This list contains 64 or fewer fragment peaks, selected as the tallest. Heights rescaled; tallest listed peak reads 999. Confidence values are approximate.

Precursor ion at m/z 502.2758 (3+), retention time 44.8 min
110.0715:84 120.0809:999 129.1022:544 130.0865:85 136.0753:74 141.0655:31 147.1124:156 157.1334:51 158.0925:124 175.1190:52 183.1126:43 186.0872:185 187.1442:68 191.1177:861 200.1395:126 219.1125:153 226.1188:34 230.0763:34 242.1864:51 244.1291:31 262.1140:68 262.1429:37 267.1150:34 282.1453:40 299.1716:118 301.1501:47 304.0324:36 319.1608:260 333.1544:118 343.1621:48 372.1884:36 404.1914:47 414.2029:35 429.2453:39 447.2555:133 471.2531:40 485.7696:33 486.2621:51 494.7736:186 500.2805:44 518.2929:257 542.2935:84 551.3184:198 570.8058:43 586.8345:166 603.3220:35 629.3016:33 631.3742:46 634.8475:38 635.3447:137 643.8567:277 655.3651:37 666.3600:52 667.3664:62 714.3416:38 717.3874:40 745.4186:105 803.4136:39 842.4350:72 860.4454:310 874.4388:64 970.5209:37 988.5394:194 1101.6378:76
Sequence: AFNALKDNIAKGDK 99%
Modified residues: none; Theoretical neutral mass: 1503.8045 Da; Precursor error: +0.7 ppm; Share of listed intensity explained: 85%; Bond coverage: 12 of 13; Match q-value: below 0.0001; From protein: Membrane-bound hydrogenase 1 large subunit (hyaB, A0AAI8QGT9); Position in protein: 444-457; Neutral mass: 1503.806 Da
Fragment assignments:
  120.0809 imm. F
  129.1022 y1-18
  130.0865 y1-17
  147.1124 y1
  158.0925 NA-28 internal
  186.0872 NA internal
  191.1177 a2
  200.1395 AK internal
  219.1125 b2
  230.0763 DN internal
  242.1864 LK internal
  244.1291 y2-18
  299.1716 NAL internal
  301.1501 y3-18
  319.1608 y3
  333.1544 b3
  343.1621 DNI internal
  372.1884 b7-17^2+
  404.1914 b4
  429.2453 y4-18
  447.2555 y4
  471.2531 LKDN internal
  485.7696 y9-18^2+
  486.2621 y9-17^2+
  494.7736 y9^2+
  500.2805 y5-18
  518.2929 y5
  551.3184 y10^2+
  586.8345 y11^2+
  631.3742 y6
  634.8475 y12-18^2+
  635.3447 y12-17^2+
  643.8567 y12^2+
  717.3874 y13^2+
  745.4186 y7
  842.4350 y8-18
  860.4454 y8
  874.4388 b8
  970.5209 y9-18
  988.5394 y9

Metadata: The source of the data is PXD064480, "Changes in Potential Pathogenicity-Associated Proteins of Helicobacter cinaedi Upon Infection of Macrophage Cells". The biological material was derived from Helicobacter cinaedi CCUG 18818 = ATCC BAA-847. The sample: strain: ATCC BAA-847. Digestion: trypsin. Acquisition instrument: Q Exactive HF.